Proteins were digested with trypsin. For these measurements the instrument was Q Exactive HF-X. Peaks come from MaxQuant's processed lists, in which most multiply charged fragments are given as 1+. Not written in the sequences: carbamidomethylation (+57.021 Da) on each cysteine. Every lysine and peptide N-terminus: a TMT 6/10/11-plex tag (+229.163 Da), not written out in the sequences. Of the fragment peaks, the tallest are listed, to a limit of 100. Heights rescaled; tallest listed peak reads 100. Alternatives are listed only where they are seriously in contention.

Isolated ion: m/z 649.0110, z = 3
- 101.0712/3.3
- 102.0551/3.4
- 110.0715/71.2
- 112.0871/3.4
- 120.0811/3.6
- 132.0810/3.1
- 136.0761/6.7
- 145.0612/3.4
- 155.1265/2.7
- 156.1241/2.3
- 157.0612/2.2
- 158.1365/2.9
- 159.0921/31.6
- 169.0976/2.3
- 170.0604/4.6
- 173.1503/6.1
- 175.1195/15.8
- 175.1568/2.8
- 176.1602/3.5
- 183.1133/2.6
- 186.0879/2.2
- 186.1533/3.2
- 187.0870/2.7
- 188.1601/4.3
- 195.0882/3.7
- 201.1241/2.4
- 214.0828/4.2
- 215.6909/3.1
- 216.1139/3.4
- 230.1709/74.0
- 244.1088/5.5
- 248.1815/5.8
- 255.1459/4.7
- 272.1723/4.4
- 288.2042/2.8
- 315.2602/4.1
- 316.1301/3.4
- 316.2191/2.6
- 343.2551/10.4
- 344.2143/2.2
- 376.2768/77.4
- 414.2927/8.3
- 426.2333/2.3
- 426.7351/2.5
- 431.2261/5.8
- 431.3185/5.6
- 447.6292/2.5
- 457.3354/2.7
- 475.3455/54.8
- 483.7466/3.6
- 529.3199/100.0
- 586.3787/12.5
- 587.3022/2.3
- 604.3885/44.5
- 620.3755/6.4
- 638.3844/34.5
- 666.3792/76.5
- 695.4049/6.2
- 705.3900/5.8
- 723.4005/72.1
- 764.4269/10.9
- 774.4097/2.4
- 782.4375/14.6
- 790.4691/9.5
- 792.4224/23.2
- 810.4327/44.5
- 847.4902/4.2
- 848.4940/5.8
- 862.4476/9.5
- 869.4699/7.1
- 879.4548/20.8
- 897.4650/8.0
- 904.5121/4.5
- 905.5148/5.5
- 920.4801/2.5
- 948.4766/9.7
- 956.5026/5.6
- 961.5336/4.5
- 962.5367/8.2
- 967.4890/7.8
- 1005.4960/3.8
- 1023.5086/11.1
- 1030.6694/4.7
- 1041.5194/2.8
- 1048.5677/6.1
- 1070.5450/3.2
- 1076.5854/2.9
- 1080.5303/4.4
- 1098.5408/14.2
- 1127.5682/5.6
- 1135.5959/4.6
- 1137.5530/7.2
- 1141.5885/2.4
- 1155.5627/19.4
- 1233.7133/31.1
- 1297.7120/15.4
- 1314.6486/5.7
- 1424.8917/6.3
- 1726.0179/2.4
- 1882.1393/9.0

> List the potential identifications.
LADHGSSSGGGWEVK
Confidence in the match: 0.99
Next best: none in contention

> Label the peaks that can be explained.
102.0551 immonium E
110.0715 immonium H
145.0612 internal-GS
159.0921 immonium W
195.0882 internal-HG
216.1139 internal-GW-CO
230.1709 tag ion
244.1088 internal-GW
315.2602 a1
316.1301 internal-WE
343.2551 b1
376.2768 y1
414.2927 b2
457.3354 y2-H2O
475.3455 y2
483.7466 b8-H2O^2
529.3199 b3
586.3787 y3-H2O
604.3885 y3
638.3844 a4
666.3792 b4
695.4049 a5
705.3900 b5-H2O
723.4005 b5
782.4375 a6
790.4691 y4
792.4224 b6-H2O
810.4327 b6
847.4902 y5
869.4699 a7
879.4548 b7-H2O
897.4650 b7
904.5121 y6
961.5336 y7
1023.5086 b9-H2O
1041.5194 b9
1048.5677 y8
1070.5450 a10
1080.5303 b10-H2O
1098.5408 b10
1127.5682 a11
1135.5959 y9
1137.5530 b11-H2O
1155.5627 b11